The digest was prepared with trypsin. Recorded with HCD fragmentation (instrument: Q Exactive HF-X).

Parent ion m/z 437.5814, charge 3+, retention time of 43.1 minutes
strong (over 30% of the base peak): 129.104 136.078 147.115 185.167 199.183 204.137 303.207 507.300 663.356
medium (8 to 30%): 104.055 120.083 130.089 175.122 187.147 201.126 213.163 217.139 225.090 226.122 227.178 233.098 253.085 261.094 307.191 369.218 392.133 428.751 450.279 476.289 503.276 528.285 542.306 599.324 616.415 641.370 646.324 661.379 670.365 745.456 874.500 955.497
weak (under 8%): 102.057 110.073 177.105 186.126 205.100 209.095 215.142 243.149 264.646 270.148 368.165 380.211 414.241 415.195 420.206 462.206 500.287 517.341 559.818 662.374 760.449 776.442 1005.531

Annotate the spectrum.
147.12,y1
204.14,y2
303.21,y3
450.28,y4
507.30,y5
670.37,y6
955.50,y9
542.31,y10++
599.32,y11++
528.29,b5
264.65,b5++
641.37,b6
129.10,y1-H2O
130.09,y1-NH3
186.13,y2-H2O
500.29,a5
368.17,int YGF
414.24,int KGDI
120.08,imm F
136.08,imm Y

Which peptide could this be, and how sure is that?
INKGDIYGFVGK - very high, 99%

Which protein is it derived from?
ATP-binding cassette domain-containing protein (RAK27_04960, A0AAW9K423, Carnobacterium maltaromaticum), residues 28 to 39.

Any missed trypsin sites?
Yes, 1: after K3.

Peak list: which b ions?
b5 and b6.